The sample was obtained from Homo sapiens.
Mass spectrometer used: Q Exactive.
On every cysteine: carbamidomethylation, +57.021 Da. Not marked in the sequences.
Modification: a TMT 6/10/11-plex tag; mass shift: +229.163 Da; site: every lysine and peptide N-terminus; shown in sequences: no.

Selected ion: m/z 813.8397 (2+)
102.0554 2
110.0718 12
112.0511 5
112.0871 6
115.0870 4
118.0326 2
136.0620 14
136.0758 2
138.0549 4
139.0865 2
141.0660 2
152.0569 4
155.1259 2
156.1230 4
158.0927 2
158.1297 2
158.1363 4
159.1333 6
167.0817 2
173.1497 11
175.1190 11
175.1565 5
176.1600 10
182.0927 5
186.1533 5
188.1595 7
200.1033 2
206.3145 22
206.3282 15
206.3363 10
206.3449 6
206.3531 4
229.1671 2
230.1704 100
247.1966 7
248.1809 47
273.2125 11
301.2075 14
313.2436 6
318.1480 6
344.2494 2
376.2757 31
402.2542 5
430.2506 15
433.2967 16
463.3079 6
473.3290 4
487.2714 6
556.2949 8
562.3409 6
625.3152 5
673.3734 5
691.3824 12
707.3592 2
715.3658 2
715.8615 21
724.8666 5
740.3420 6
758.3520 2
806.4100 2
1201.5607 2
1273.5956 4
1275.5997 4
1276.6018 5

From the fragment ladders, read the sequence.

Neutral mass 1625.665 Da (precursor m/z 813.8397, 2+).

Reading the y ions from the C-terminus, with water plus a proton (19.018) as the start:
y1 376.2757: +357.2579 = K(+229.16)
y2 433.2967: +57.0210 = G
y3 562.3409: +129.0442 = E
y4 691.3824: +129.0415 = E
y5 806.4100: +115.0276 = D
From the last y ion to the intact peptide (MH+): 820.26 = residues not identified by this step

From the N-terminus, the b series, with one proton (1.007) as its origin:
b1 301.2075: +300.2002 = A with the terminal +229.16
b2 430.2506: +129.0431 = E
b3 487.2714: +57.0208 = G

Across the two ladders, b 487.2714 to the complement of y 806.4100: 334.00 = residues not identified by this step

Partial sequence: AEG[334.00]DEEGK.

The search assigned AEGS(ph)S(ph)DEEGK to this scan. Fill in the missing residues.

S(ph)S(ph) accounts for the 334.00 gap (calc. 333.997).
Total: 1625.663 Da calculated, 1625.665 Da from the precursor.

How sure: secure, 99%
Interpreted peaks: 102.0554 (E immonium), 230.1704 (cleaved tag), 273.2125 (a1), 301.2075 (b1), 376.2757 (y1), 402.2542 (a2), 430.2506 (b2), 433.2967 (y2), 487.2714 (b3), 556.2949 (b4-H3PO4), 562.3409 (y3), 673.3734 (y4-H2O), 691.3824 (y4), 806.4100 (y5)